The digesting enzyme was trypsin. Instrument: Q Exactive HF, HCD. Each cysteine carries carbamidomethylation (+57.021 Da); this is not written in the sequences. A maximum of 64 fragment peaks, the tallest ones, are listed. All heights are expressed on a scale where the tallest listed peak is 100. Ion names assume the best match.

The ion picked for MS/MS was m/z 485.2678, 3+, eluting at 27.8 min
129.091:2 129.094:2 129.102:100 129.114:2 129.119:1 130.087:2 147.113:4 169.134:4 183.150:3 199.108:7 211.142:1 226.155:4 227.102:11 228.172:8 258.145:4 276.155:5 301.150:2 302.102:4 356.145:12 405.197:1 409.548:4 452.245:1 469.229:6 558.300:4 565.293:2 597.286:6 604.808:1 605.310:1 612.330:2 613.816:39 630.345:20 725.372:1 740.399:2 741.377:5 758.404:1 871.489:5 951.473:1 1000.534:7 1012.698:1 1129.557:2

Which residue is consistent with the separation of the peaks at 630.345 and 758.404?
The residue mass of glutamine (Q) is 128.059, which matches the gap of 128.059.

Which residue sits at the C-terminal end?
K, lysine.

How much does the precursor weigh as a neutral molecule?
With 1.00728 as the proton mass, (m/z − 1.00728) × 3 = 1452.782 Da.

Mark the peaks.
y1 +K at 147.11, y2 +E at 276.16, y3 +E at 405.20, y5 +PK at 630.35, y6 +Q at 758.40, y7 +L at 871.49, y8 +E at 1000.53, y9 2+ +E at 565.29, y10 2+ +P at 613.82, y10 3+ at 409.55, b2 +VK at 228.17, y1-H2O at 129.10, y1-NH3 at 130.09, y2-H2O at 258.15, y5-H2O at 612.33, y6-H2O at 740.40, y6-NH3 at 741.38, y10-H2O 2+ at 604.81, y10-NH3 2+ at 605.31, b2-NH3 at 211.14, b8-H2O 2+ at 452.25, internal-PEE at 356.15, internal-PEEL at 469.23, internal-PEELQ at 597.29

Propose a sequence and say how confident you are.
- VKPEELQPKEEK, 0.99